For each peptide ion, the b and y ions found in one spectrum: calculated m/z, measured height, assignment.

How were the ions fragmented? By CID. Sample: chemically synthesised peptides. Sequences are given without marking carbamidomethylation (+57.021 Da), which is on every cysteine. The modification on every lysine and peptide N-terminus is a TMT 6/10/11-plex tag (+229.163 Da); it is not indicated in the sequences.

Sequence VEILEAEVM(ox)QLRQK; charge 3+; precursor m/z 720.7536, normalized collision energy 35
[
mz 458.281 int 50.00 label b2
mz 574.345 int 100.00 label y7 2+
mz 813.492 int 50.00 label b5
mz 884.529 int 50.00 label b6
mz 916.511 int 100.00 label y13 2+
mz 1013.572 int 50.00 label b7
]

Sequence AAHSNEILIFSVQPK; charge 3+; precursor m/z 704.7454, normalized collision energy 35
[
mz 376.276 int 3.00 label y1
mz 420.214 int 3.00 label b6 2+
mz 467.782 int 1.00 label y6 2+
mz 473.328 int 62.99 label y2
mz 476.756 int 8.00 label b7 2+
mz 533.298 int 21.00 label b8 2+
mz 580.866 int 1.00 label y8 2+
mz 589.840 int 40.99 label b9 2+
mz 601.387 int 22.00 label y3
mz 663.374 int 14.00 label b10 2+
mz 706.890 int 1.00 label b11 2+
mz 756.425 int 3.00 label b12 2+
mz 787.488 int 6.00 label y5
mz 820.454 int 100.00 label b13 2+
mz 868.980 int 1.00 label b14 2+
mz 934.556 int 5.00 label y6
mz 952.505 int 2.00 label b7
mz 1047.640 int 1.00 label y7
mz 1065.589 int 2.00 label b8
mz 1178.673 int 2.00 label b9
]

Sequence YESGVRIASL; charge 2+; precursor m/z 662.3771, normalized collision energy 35
[
mz 393.234 int 33.33 label b1
mz 461.253 int 100.00 label b6 2+
mz 517.795 int 20.00 label b7 2+
mz 522.276 int 73.34 label b2
mz 553.314 int 46.66 label b8 2+
mz 559.356 int 6.67 label y5
mz 596.830 int 73.34 label b9 2+
mz 609.308 int 26.66 label b3
mz 666.330 int 33.33 label b4
mz 715.446 int 20.00 label y7
mz 765.398 int 39.99 label b5
mz 802.478 int 86.67 label y8
mz 931.521 int 53.32 label y9
]

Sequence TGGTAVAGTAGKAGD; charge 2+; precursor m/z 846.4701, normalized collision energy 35
[
mz 331.218 int 4.00 label b1
mz 388.239 int 3.00 label b2
mz 445.261 int 4.00 label b3
mz 546.308 int 13.00 label b4
mz 573.819 int 2.00 label y11 2+
mz 617.346 int 32.01 label b5
mz 619.361 int 5.00 label y4
mz 676.383 int 18.01 label y5
mz 716.414 int 100.00 label b6
mz 747.420 int 14.00 label y6
mz 751.441 int 37.99 label b13 2+
mz 779.951 int 29.00 label b14 2+
mz 787.451 int 27.00 label b7
mz 848.468 int 4.00 label y7
mz 905.489 int 34.01 label y8
mz 945.520 int 10.00 label b9
mz 976.526 int 47.00 label y9
mz 1016.557 int 8.00 label b10
mz 1073.579 int 4.00 label b11
mz 1075.594 int 17.00 label y10
mz 1146.632 int 11.00 label y11
mz 1247.679 int 3.00 label y12
mz 1304.701 int 3.00 label y13
mz 1361.722 int 10.00 label y14
]

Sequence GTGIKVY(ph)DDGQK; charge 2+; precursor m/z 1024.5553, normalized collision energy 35
[
mz 376.276 int 15.00 label y1
mz 388.239 int 2.00 label b2
mz 445.261 int 4.00 label b3
mz 504.334 int 3.00 label y2
mz 558.345 int 8.00 label b4
mz 561.356 int 100.00 label y3
mz 676.383 int 50.00 label y4
mz 686.868 int 2.00 label b8 2+
mz 744.381 int 5.00 label b9 2+
mz 745.886 int 2.00 label y8 2+
mz 772.892 int 2.00 label b10 2+
mz 791.410 int 5.00 label y5
mz 802.428 int 3.00 label y9 2+
mz 830.939 int 4.00 label y10 2+
mz 836.921 int 15.00 label b11 2+
mz 881.463 int 6.00 label y11 2+
mz 915.603 int 18.99 label b5
mz 1014.671 int 8.00 label b6
mz 1034.439 int 4.00 label y6
mz 1133.508 int 11.00 label y7
mz 1257.701 int 4.00 label b7
mz 1372.728 int 45.00 label b8
mz 1487.755 int 71.00 label b9
mz 1490.766 int 11.00 label y8
mz 1544.776 int 2.00 label b10
mz 1603.850 int 1.00 label y9
mz 1660.871 int 3.00 label y10
mz 1672.835 int 7.00 label b11
]

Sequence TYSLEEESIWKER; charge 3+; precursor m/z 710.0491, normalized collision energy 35
[
mz 304.162 int 4.17 label y2
mz 331.218 int 11.11 label b1
mz 424.253 int 8.33 label y4 2+
mz 480.795 int 5.55 label y5 2+
mz 494.281 int 11.11 label b2
mz 524.311 int 100.00 label y6 2+
mz 581.313 int 23.61 label b3
mz 588.832 int 81.93 label y7 2+
mz 653.354 int 70.85 label y8 2+
mz 661.419 int 18.05 label y3
mz 694.397 int 30.57 label b4
mz 717.875 int 2.78 label y9 2+
mz 774.417 int 9.72 label y10 2+
mz 817.933 int 20.84 label y11 2+
mz 823.440 int 51.37 label b5
mz 847.499 int 19.45 label y4
mz 899.465 int 52.78 label y12 2+
mz 912.993 int 15.28 label b11 2+
mz 952.482 int 40.28 label b6
mz 960.583 int 6.95 label y5
mz 977.514 int 88.87 label b12 2+
mz 1047.615 int 9.72 label y6
mz 1081.525 int 30.57 label b7
mz 1168.557 int 8.33 label b8
mz 1176.657 int 2.78 label y7
mz 1281.641 int 5.55 label b9
mz 1305.700 int 4.17 label y8
mz 1434.743 int 1.39 label y9
mz 1467.720 int 1.39 label b10
mz 1797.922 int 2.78 label y12
]

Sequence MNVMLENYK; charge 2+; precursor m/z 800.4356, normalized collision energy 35
[
mz 361.211 int 11.00 label b1
mz 376.276 int 25.00 label y1
mz 448.258 int 4.00 label y5 2+
mz 475.254 int 39.99 label b2
mz 513.778 int 1.00 label y6 2+
mz 539.339 int 18.01 label y2
mz 574.322 int 37.01 label b3
mz 653.382 int 74.02 label y3
mz 705.363 int 66.99 label b4
mz 782.425 int 100.00 label y4
mz 818.447 int 24.00 label b5
mz 895.509 int 36.01 label y5
mz 947.489 int 40.99 label b6
mz 1026.549 int 66.99 label y6
mz 1061.532 int 13.00 label b7
mz 1125.618 int 23.00 label y7
mz 1224.595 int 9.00 label b8
mz 1239.661 int 34.01 label y8
]

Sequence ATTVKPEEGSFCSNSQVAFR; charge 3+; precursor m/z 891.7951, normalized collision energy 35
[
mz 301.207 int 11.11 label b1
mz 393.224 int 11.11 label y3
mz 402.255 int 8.33 label b2
mz 480.318 int 97.22 label b5 2+
mz 492.293 int 8.33 label y4
mz 503.303 int 16.66 label b3
mz 528.845 int 5.55 label b6 2+
mz 593.366 int 75.00 label b7 2+
mz 602.371 int 22.22 label b4
mz 620.352 int 8.33 label y5
mz 657.887 int 100.00 label b8 2+
mz 686.398 int 27.78 label b9 2+
mz 707.383 int 13.89 label y6
mz 729.914 int 30.57 label b10 2+
mz 803.448 int 41.67 label b11 2+
mz 821.426 int 13.89 label y7
mz 857.878 int 13.89 label y15 2+
mz 883.463 int 16.66 label b12 2+
mz 908.458 int 13.89 label y8
mz 926.979 int 13.89 label b13 2+
mz 959.629 int 19.45 label b5
mz 984.001 int 8.33 label b14 2+
mz 1027.517 int 22.22 label b15 2+
mz 1036.507 int 38.89 label y16 2+
mz 1068.489 int 22.22 label y9
mz 1086.041 int 5.55 label y17 2+
mz 1091.546 int 33.33 label b16 2+
mz 1136.565 int 25.00 label y18 2+
mz 1141.080 int 30.57 label b17 2+
mz 1176.599 int 25.00 label b18 2+
mz 1185.724 int 5.55 label b7
mz 1187.089 int 52.78 label y19 2+
mz 1215.557 int 19.45 label y10
mz 1250.133 int 52.78 label b19 2+
mz 1302.590 int 8.33 label y11
mz 1359.611 int 41.67 label y12
mz 1488.654 int 22.22 label y13
mz 1714.749 int 41.67 label y15
]

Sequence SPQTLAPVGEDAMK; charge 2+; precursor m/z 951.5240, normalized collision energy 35
[
mz 317.202 int 8.00 label b1
mz 376.276 int 10.00 label y1
mz 507.316 int 5.00 label y2
mz 542.314 int 6.00 label b3
mz 578.353 int 39.99 label y3
mz 643.361 int 15.00 label b4
mz 693.380 int 10.00 label y4
mz 756.445 int 37.99 label b5
mz 793.427 int 10.00 label y13 2+
mz 822.423 int 3.00 label y5
mz 827.482 int 58.01 label b6
mz 879.444 int 17.00 label y6
mz 924.535 int 2.00 label b7
mz 978.513 int 4.00 label y7
mz 1023.604 int 7.00 label b8
mz 1075.566 int 100.00 label y8
mz 1080.625 int 2.00 label b9
mz 1146.603 int 41.99 label y9
mz 1209.668 int 4.00 label b10
mz 1259.687 int 11.00 label y10
mz 1324.695 int 25.00 label b11
mz 1360.734 int 8.00 label y11
mz 1395.732 int 3.00 label b12
mz 1488.793 int 1.00 label y12
mz 1526.772 int 5.00 label b13
mz 1585.846 int 17.00 label y13
]

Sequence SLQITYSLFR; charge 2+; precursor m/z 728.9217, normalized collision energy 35
[
mz 317.202 int 38.99 label b1
mz 322.187 int 9.00 label y2
mz 430.286 int 38.99 label b2
mz 435.271 int 6.00 label y3
mz 522.303 int 16.00 label y4
mz 558.345 int 100.00 label b3
mz 671.429 int 73.00 label b4
mz 685.367 int 24.00 label y5
mz 772.477 int 54.00 label b5
mz 786.414 int 62.01 label y6
mz 899.499 int 60.99 label y7
mz 935.540 int 28.00 label b6
mz 1022.572 int 49.00 label b7
mz 1027.557 int 62.01 label y8
mz 1135.656 int 25.00 label b8
mz 1140.641 int 48.00 label y9
mz 1282.724 int 31.01 label b9
]

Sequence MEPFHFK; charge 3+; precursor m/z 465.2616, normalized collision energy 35
[
mz 330.705 int 58.98 label y3 2+
mz 361.211 int 3.00 label b1
mz 376.276 int 37.01 label y1
mz 404.239 int 2.00 label y4 2+
mz 436.220 int 64.01 label b5 2+
mz 452.766 int 25.00 label y5 2+
mz 490.253 int 29.00 label b2
mz 509.755 int 8.00 label b6 2+
mz 523.344 int 100.00 label y2
mz 587.306 int 8.00 label b3
mz 660.403 int 10.00 label y3
mz 734.374 int 74.02 label b4
mz 871.433 int 2.00 label b5
]

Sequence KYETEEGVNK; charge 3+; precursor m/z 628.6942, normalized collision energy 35
[
mz 294.218 int 9.00 label b1 2+
mz 323.708 int 7.00 label y4 2+
mz 375.749 int 6.00 label b2 2+
mz 376.276 int 29.00 label y1
mz 388.229 int 1.00 label y5 2+
mz 440.271 int 70.02 label b3 2+
mz 490.319 int 75.98 label y2
mz 503.274 int 2.00 label y7 2+
mz 555.316 int 62.01 label b5 2+
mz 587.428 int 10.00 label b1
mz 589.387 int 26.00 label y3
mz 646.409 int 58.98 label y4
mz 648.348 int 100.00 label b7 2+
mz 649.327 int 13.00 label y9 2+
mz 697.882 int 56.01 label b8 2+
mz 750.491 int 3.00 label b2
mz 754.904 int 45.00 label b9 2+
mz 775.451 int 28.00 label y5
mz 879.534 int 6.00 label b3
mz 904.494 int 12.00 label y6
mz 980.582 int 2.00 label b4
mz 1005.541 int 23.00 label y7
mz 1109.624 int 4.00 label b5
mz 1134.584 int 2.00 label y8
mz 1238.667 int 3.00 label b6
mz 1295.688 int 4.00 label b7
mz 1297.647 int 4.00 label y9
mz 1394.757 int 3.00 label b8
mz 1508.800 int 1.00 label b9
]

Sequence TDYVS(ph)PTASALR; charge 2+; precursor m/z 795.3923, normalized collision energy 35
[
mz 288.203 int 1.00 label y2
mz 331.218 int 3.00 label b1
mz 359.240 int 3.00 label y3
mz 446.272 int 46.00 label y4
mz 517.309 int 8.00 label y5
mz 572.774 int 1.00 label y10 2+
mz 609.308 int 7.00 label b3
mz 618.357 int 3.00 label y6
mz 630.287 int 2.00 label y11 2+
mz 708.377 int 15.00 label b4
mz 715.410 int 100.00 label y7
mz 875.375 int 2.00 label b5
mz 882.408 int 4.00 label y8
mz 972.428 int 1.00 label b6
mz 981.477 int 3.00 label y9
mz 1144.540 int 13.00 label y10
mz 1231.545 int 2.00 label b9
mz 1259.567 int 2.00 label y11
mz 1415.666 int 6.00 label b11
]